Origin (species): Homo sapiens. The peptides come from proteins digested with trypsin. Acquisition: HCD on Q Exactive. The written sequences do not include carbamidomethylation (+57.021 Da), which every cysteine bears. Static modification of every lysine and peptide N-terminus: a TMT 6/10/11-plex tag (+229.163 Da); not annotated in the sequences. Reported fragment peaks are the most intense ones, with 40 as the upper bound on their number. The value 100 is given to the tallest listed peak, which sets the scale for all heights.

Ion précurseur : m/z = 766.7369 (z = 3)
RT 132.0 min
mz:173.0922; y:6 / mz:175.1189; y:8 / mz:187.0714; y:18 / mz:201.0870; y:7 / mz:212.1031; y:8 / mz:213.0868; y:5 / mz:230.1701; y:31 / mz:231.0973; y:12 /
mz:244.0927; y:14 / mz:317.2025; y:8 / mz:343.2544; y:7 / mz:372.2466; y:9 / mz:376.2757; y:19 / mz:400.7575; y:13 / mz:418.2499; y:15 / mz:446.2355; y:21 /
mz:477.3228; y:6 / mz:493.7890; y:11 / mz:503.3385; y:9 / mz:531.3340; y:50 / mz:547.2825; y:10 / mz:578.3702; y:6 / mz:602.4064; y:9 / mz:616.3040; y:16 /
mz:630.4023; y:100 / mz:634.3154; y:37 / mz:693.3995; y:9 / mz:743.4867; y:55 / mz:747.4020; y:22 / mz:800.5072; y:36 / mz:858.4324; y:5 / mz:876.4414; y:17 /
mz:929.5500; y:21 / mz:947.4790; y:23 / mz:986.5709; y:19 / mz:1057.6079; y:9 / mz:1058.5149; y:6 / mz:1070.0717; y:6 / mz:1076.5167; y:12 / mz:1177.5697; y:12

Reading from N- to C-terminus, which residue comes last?
Arginine, written R.

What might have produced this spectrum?
STLVLGEGATEAEISM(+15.99)TSTR
Confidence: very likely, 90%
Not ruled out: none found

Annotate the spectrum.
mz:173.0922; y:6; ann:internal-AT / mz:175.1189; y:8; ann:y1 / mz:187.0714; y:18; ann:internal-GE / mz:201.0870; y:7; ann:internal-EA / mz:212.1031; y:8; ann:? / mz:213.0868; y:5; ann:internal-TE-H2O / mz:230.1701; y:31; ann:tag ion / mz:231.0973; y:12; ann:internal-TE /
mz:244.0927; y:14; ann:internal-GEG / mz:317.2025; y:8; ann:b1 / mz:343.2544; y:7; ann:? / mz:372.2466; y:9; ann:? / mz:376.2757; y:19; ann:? / mz:400.7575; y:13; ann:? / mz:418.2499; y:15; ann:b2 / mz:446.2355; y:21; ann:y4-H2O /
mz:477.3228; y:6; ann:? / mz:493.7890; y:11; ann:? / mz:503.3385; y:9; ann:a3 / mz:531.3340; y:50; ann:b3 / mz:547.2825; y:10; ann:y5-CH4SO / mz:578.3702; y:6; ann:? / mz:602.4064; y:9; ann:a4 / mz:616.3040; y:16; ann:? /
mz:630.4023; y:100; ann:b4 / mz:634.3154; y:37; ann:y6-CH4SO / mz:693.3995; y:9; ann:? / mz:743.4867; y:55; ann:b5 / mz:747.4020; y:22; ann:y7-CH4SO / mz:800.5072; y:36; ann:b6 / mz:858.4324; y:5; ann:? / mz:876.4414; y:17; ann:y8-CH4SO /
mz:929.5500; y:21; ann:b7 / mz:947.4790; y:23; ann:y9-CH4SO / mz:986.5709; y:19; ann:b8 / mz:1057.6079; y:9; ann:b9 / mz:1058.5149; y:6; ann:? / mz:1070.0717; y:6; ann:? / mz:1076.5167; y:12; ann:y10-CH4SO / mz:1177.5697; y:12; ann:y11-CH4SO

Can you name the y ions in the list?
y1.

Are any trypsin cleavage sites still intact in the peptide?
Missed cleavages: none.